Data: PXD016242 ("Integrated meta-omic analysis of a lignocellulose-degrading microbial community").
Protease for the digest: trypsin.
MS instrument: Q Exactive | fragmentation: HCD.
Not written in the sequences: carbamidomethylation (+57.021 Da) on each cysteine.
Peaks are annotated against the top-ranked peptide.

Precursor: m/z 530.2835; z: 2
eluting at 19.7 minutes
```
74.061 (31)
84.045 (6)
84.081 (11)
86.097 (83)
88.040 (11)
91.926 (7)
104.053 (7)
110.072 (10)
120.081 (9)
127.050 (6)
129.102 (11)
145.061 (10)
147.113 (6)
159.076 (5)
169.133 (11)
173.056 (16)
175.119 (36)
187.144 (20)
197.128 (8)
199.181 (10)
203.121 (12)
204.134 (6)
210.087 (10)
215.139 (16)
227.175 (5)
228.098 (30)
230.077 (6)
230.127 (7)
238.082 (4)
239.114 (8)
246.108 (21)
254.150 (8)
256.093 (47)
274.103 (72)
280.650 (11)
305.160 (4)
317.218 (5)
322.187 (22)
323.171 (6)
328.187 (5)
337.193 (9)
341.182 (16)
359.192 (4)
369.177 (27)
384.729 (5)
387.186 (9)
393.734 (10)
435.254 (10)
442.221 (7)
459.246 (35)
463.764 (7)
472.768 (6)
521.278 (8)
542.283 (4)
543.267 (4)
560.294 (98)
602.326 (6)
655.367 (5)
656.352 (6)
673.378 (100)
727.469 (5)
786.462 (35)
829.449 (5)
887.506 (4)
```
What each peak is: 74.061 is immonium T | 86.097 is immonium L/I | 88.040 is a_1+ | 110.072 is immonium H | 120.081 is immonium F | 145.061 is a_2+ | 159.076 is int. GT | 173.056 is b_2+ | 175.119 is y_1+ | 187.144 is int. TL-CO | 197.128 is int. TL-H2O | 199.181 is int. LL-CO | 215.139 is int. TL | 227.175 is int. LL | 239.114 is int. TH | 246.108 is a_3+ | 256.093 is b_3-H2O+ | 274.103 is b_3+ | 280.650 is y_4++ | 305.160 is y_2-NH3+ | 322.187 is y_2+ | 328.187 is y_5-H2O++ | 337.193 is y_5++ | 359.192 is a_4+ | 369.177 is b_4-H2O+ | 384.729 is y_6-H2O++ | 387.186 is b_4+ | 393.734 is y_6++ | 435.254 is y_7-H2O++ | 442.221 is y_3-NH3+ | 459.246 is y_3+ | 463.764 is y_8-H2O++ | 472.768 is y_8++ | 521.278 is parent-H2O++ | 542.283 is y_4-H2O+ | 543.267 is y_4-NH3+ | 560.294 is y_4+ | 655.367 is y_5-H2O+ | 656.352 is y_5-NH3+ | 673.378 is y_5+ | 786.462 is y_6+ | 887.506 is y_7+
Candidates:
  DGTLLTHFR - 99%
Modifications: none | Backbone bonds with an ion: 8 of 8 | Taxon: Acetivibrio thermocellus